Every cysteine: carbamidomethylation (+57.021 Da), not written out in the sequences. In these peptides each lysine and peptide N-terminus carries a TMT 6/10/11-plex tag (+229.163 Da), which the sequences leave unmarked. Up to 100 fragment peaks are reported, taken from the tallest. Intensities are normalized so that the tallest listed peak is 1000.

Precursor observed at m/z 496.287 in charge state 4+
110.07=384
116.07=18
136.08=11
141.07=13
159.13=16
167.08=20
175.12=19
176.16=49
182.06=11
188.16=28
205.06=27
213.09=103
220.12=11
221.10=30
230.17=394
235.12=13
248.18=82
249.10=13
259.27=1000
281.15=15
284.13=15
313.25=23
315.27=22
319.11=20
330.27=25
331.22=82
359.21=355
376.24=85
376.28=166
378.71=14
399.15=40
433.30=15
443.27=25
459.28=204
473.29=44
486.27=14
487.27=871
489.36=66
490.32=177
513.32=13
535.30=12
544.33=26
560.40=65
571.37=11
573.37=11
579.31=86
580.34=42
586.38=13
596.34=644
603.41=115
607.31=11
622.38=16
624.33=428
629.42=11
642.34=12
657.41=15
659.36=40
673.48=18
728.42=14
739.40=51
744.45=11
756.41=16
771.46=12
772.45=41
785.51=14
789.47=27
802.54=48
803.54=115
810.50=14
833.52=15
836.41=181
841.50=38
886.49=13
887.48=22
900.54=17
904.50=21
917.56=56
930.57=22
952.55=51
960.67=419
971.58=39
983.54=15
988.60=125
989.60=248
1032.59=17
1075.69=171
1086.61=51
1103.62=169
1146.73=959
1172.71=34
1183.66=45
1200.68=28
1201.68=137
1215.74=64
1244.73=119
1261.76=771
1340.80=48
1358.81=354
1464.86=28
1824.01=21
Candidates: {"EQHPN(deam)ADKLNK": "98%"}
Calculated monoisotopic mass: 1981.1201 Da
Explained intensity: 67%
Cleavages seen: 10 of 10
Source protein: Phenylalanine--tRNA ligase beta subunit (pheT, P17922)
Location: 55-65
Precursor neutral mass: 1981.119 Da
Peak assignments: immonium H 110.07; internal PN(deam) 213.09; whole tag 230.17; internal HP 235.12; internal PN(deam)A 284.13; a1 331.22; b1 359.21; y1 376.28; internal PN(deam)AD 399.15; a2 459.28; y2-NH3 473.29; b2 487.27; y2 490.32; internal ADK 544.33; y3-NH3 586.38; a3 596.34; y3 603.41; b3-NH3 607.31; y7-H2O²⁺ 622.38; b3 624.33; internal ADKL 657.41; internal N(deam)ADK 659.36; internal PN(deam)ADK 756.41; b5 836.41; y4 960.67; y5 1075.69; y6 1146.73; y7-NH3 1244.73; y7 1261.76; y8-H2O 1340.80; y8 1358.81

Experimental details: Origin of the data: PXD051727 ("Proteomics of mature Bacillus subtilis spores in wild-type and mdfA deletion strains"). The origin of the sample is Bacillus subtilis PY79. Digestion of the proteins employed trypsin. Acquisition instrument: Orbitrap Fusion.